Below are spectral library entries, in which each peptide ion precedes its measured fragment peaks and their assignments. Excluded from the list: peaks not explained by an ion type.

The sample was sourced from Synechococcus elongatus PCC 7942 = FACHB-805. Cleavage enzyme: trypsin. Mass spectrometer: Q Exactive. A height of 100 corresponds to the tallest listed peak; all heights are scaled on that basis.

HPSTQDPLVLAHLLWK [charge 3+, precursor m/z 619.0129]
<peaks>
(101.071 16) "Q immonium"
(110.072 100) "H immonium"
(129.102 16) "y1-H2O"
(130.086 20) "y1-NH3"
(147.113 19) "y1"
(159.092 25) "W immonium"
(235.119 66) "b2"
(322.187 32) "internal-LAH"
(382.172 20) "b7++"
(435.271 24) "internal-LAHL"
(529.225 14) "internal-PSTQD"
(559.360 13) "y4"
(648.273 28) "b6-H2O"
(666.284 46) "b6"
(696.420 14) "y5"
(767.459 18) "y6"
(876.418 23) "b8"
(880.538 16) "y7"
</peaks>
Confidence: near certain

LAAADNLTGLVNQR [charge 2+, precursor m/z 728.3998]
<peaks>
(115.087 10) "internal-AA-CO"
(143.081 21) "internal-AA"
(157.133 43) "a2"
(175.119 23) "y1"
(185.128 91) "b2"
(214.118 9) "internal-VN"
(230.077 10) "internal-DN"
(256.165 45) "b3"
(258.108 12) "internal-AAD"
(286.151 8) "y2-NH3"
(301.114 11) "internal-ADN"
(303.177 7) "y2"
(329.144 8) "internal-AAAD"
(400.194 13) "y3-NH3"
(414.198 6) "internal-ADNL"
(417.220 28) "y3"
(442.228 7) "b5"
(516.288 23) "y4"
(539.244 11) "b6-NH3"
(629.373 12) "y5"
(669.361 6) "b7"
(686.393 62) "y6"
(787.441 100) "y7"
(900.524 24) "y8"
(1014.568 29) "y9"
(1129.596 35) "y10"
(1200.632 20) "y11"
(1271.667 10) "y12"
(1272.669 11) "y12 M+1"
</peaks>
Confidence: near certain

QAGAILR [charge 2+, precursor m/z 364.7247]
<peaks>
(101.071 21) "a1"
(112.087 6) "R-NH3 immonium"
(129.066 14) "internal-AG"
(158.092 17) "y1-NH3"
(175.119 100) "y1"
(183.076 42) "b2-NH3"
(200.103 33) "b2"
(240.098 9) "b3-NH3"
(242.149 12) "internal-GAI"
(271.176 25) "y2-NH3"
(288.203 40) "y2"
(401.287 39) "y3"
(512.316 14) "y5-NH3"
(529.345 91) "y5"
</peaks>
Confidence: very likely

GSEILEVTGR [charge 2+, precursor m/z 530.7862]
<peaks>
(102.055 63) "E immonium"
(117.066 12) "a2"
(127.050 51) "b2-H2O"
(145.061 21) "b2"
(158.092 13) "y1-NH3"
(173.128 18) "internal-VT-CO"
(175.119 31) "y1"
(199.180 16) "internal-IL-CO"
(201.123 14) "internal-VT"
(215.139 27) "internal-EI-CO"
(227.175 10) "internal-IL"
(232.140 11) "y2"
(243.134 22) "internal-EI"
(256.092 76) "b3-H2O"
(274.103 44) "b3"
(316.161 16) "y3-NH3"
(333.189 19) "y3"
(432.256 39) "y4"
(543.288 10) "y5-H2O"
(561.299 65) "y5"
(674.382 100) "y6"
(787.466 29) "y7"
</peaks>
Confidence: near certain

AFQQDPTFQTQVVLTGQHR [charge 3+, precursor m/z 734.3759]
<peaks>
(101.071 18) "Q immonium"
(120.081 100) "F immonium"
(171.113 4) "internal-PT-CO"
(175.119 12) "y1"
(181.097 4) "internal-PT-H2O"
(191.118 18) "a2"
(199.108 4) "internal-PT"
(212.103 4) "internal-QT-H2O"
(219.113 9) "b2"
(230.113 4) "internal-QT"
(276.134 7) "internal-FQ"
(347.171 5) "b3"
(474.233 4) "internal-PTFQ"
(497.258 7) "y4"
(598.305 14) "y5"
(711.389 16) "y6"
(810.457 15) "y7"
(909.524 8) "y8"
(1037.584 6) "y9"
(1138.631 9) "y10"
(1266.691 4) "y11"
</peaks>
Confidence: near certain